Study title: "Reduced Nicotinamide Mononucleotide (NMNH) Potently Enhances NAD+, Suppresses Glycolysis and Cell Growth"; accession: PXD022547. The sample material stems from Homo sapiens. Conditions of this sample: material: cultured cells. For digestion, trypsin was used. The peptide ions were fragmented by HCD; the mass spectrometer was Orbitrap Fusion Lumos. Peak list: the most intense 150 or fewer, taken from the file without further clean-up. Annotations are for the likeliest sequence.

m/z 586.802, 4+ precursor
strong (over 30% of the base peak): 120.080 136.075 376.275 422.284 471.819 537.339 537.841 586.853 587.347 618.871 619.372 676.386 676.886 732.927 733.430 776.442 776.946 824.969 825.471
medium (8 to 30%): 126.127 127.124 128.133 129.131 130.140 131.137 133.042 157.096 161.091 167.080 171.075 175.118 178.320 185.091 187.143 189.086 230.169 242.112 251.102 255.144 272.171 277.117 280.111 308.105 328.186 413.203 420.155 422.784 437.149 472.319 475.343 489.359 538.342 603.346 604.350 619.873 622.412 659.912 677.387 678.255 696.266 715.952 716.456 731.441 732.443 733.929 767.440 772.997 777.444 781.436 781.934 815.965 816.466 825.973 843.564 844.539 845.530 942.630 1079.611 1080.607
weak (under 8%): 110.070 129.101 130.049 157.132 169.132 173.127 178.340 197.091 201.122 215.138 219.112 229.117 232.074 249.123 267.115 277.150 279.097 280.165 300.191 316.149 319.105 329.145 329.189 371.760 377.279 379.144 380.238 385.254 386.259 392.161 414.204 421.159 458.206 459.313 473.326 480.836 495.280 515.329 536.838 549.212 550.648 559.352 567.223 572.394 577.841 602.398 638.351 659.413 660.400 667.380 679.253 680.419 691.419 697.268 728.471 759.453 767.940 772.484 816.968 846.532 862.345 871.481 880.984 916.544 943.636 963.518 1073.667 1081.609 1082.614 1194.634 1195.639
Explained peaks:
  175.118 y1
  272.171 y2
  385.254 y3
  371.760 y4 2+
  843.564 y5
  422.284 y5 2+
  942.630 y6
  471.819 y6 2+
  1073.667 y7
  537.339 y7 2+
  618.871 y8 2+
  676.386 y9 2+
  732.927 y10 2+
  776.442 y11 2+
  824.969 y12 2+
  189.086 b2
  420.155 b4
  567.223 b5
  696.266 b6
  255.144 y2-NH3
  667.380 y9-H2O 2+
  767.440 y11-H2O 2+
  815.965 y12-H2O 2+
  880.984 y13-NH3 2+
  171.075 b2-H2O
  242.112 b3-H2O
  549.212 b5-H2O
  678.255 b6-H2O
  862.345 b8-H2O
  161.091 a2
  392.161 a4
  157.096 int(PS-CO)
  167.080 int(PS-H2O)
  173.127 int(SL-CO)
  185.091 int(PS)
  201.122 int(SL)
  229.117 int(LD)
  232.074 int(AC(cam))
  249.123 int(FE-CO)
  251.102 int(DY-CO)
  277.117 int(FE)
  279.097 int(DY)
  280.111 int(C(cam)F-CO)
  308.105 int(C(cam)F)
  316.149 int(SLD)
  319.105 int(SAC(cam))
  379.144 int(AC(cam)F)
  413.203 int(PSLD)
  437.149 int(C(cam)FE)
  459.313 int(TK(tmt))
  572.394 int(TK(tmt)I)
  120.080 F immonium
  133.042 C(cam) immonium
  136.075 Y immonium
  230.169 cleaved tag
  126.127 reporter
  127.124 reporter
  128.133 reporter
  129.131 reporter
  130.140 reporter
  131.137 reporter
  414.204 int(PSLD) isotope
  421.159 b4 isotope
  422.784 y5 2+ isotope
  472.319 y6 2+ isotope
  537.841 y7 2+ isotope
  538.342 y7 2+ 2nd isotope
  619.372 y8 2+ isotope
  619.873 y8 2+ 2nd isotope
  676.886 y9 2+ isotope
  677.387 y9 2+ 2nd isotope
  679.253 b6-H2O isotope
  697.268 b6 isotope
  733.430 y10 2+ isotope
  733.929 y10 2+ 2nd isotope
  767.940 y11-H2O 2+ isotope
  776.946 y11 2+ isotope
  777.444 y11 2+ 2nd isotope
  816.466 y12-H2O 2+ isotope
  816.968 y12-H2O 2+ 2nd isotope
  825.471 y12 2+ isotope
  825.973 y12 2+ 2nd isotope
  943.636 y6 isotope
Leading candidate: TSAC(cam)FEPSLDYMVTK(tmt)IPR
Confidence in the match: 0.99
Monoisotopic mass: 2343.1806 Da; Explained intensity: 72%; Bonds covered: 15 of 17; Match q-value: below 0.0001; Source protein: Carbamoyl-phosphate synthase [ammonia], mitochondrial (CPS1, P31327); Position in protein: 758-775; Order taken from the database: T1-S2, A3-C4